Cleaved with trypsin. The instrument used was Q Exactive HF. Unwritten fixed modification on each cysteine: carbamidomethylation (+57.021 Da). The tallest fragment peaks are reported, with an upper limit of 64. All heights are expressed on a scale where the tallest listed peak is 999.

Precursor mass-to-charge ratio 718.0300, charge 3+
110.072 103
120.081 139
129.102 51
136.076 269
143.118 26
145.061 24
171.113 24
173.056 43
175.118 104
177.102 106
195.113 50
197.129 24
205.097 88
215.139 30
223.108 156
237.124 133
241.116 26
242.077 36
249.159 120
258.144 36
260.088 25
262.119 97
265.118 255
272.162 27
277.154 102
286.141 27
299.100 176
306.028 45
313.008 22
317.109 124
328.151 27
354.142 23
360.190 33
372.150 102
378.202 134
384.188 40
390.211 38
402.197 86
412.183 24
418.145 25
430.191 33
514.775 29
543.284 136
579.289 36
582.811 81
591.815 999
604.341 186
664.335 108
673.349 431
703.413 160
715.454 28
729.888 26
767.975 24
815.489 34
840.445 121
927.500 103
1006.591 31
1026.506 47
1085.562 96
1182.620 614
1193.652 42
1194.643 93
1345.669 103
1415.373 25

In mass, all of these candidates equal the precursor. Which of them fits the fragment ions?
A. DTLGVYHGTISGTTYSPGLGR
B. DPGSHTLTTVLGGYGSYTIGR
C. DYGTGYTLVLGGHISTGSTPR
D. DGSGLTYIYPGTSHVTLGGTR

DGSGLTYIYPGTSHVTLGGTR (D). Per candidate, the matched b and y ions number 1 for A, 1 for B, 3 for C and 17 for D.

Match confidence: high
What each peak is:
mz,ion
110.072,imm(H)
136.076,imm(Y)
143.118,int. GL-CO
145.061,a2
171.113,int. GL
173.056,b2
175.118,y1
197.129,int. LT-H2O
215.139,int. LT
237.124,int. TY-CO
242.077,b3-H2O
249.159,int. YI-CO
258.144,int. SGL
260.088,b3
265.118,int. TY
272.162,int. GLT
277.154,int. YI
299.100,b4-H2O
317.109,b4
360.190,int. LTY-H2O
378.202,int. LTY
390.211,y4
402.197,a5
412.183,b5-H2O
430.191,b5
514.775,y10^2+
543.284,y11^2+
579.289,int. PGTSHV
582.811,y12-H2O^2+
591.815,y12^2+
604.341,y6
664.335,y13-H2O^2+
673.349,y13^2+
703.413,y7
729.888,y14^2+
927.500,y9
1085.562,y11
1182.620,y12
1345.669,y13